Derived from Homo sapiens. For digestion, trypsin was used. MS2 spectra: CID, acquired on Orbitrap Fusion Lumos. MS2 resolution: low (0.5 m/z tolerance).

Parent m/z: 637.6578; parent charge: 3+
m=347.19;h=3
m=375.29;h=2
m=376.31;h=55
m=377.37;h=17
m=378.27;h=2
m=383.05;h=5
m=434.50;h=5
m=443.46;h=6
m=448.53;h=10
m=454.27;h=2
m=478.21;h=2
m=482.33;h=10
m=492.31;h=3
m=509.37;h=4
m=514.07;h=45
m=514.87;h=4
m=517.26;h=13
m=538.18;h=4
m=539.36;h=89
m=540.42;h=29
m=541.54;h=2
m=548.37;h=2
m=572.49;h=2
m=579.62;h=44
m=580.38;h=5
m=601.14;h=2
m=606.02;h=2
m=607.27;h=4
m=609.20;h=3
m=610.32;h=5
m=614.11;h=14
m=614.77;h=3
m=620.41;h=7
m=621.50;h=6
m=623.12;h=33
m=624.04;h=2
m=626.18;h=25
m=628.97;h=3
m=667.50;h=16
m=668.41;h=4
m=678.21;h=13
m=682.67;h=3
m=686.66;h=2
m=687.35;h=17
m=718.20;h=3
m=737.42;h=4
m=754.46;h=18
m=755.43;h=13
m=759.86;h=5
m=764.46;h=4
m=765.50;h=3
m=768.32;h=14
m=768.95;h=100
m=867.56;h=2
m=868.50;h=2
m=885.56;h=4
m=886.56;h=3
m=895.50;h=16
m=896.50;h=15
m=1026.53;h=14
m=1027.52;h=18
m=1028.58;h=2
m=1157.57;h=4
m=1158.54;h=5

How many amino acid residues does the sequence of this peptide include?
Peptide length = 12 residues.

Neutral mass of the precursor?
Neutral mass = 3 × (m/z − 1.00728) = 1909.952 Da.

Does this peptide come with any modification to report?
Yes, the peptide carries a TMT 6/10/11-plex tag on the N-terminus and a TMT 6/10/11-plex tag on K12.

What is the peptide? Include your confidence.
[+229.1629]-YVQSGMMMSQYK[+229.1629] (confidence 0.99)

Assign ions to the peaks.
376.31  y1+
377.37  y1+ M+1
448.53  b6++
492.31  b2+
514.07  b7++
539.36  y2+
540.42  y2+ M+1
579.62  b8++
614.11  b9-H2O++
620.41  b3+
623.12  b9++
667.50  y3+
668.41  y3+ M+1
737.42  y4-NH3+
754.46  y4+
764.46  b5+
765.50  b5+ M+1
768.32  b11++
885.56  y5+
886.56  y5+ M+1
895.50  b6+
1026.53  b7+
1157.57  b8+

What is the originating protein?
Nipped-B-like protein (NIPBL, Q6KC79), residues 116 to 127.

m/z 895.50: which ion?
The ion at m/z 895.50 is b6+, corresponding to the first 6 residues (YVQSGM), charge 1+.

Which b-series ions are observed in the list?
b2, b3, b5, b6, b7, b8, b9 and b11.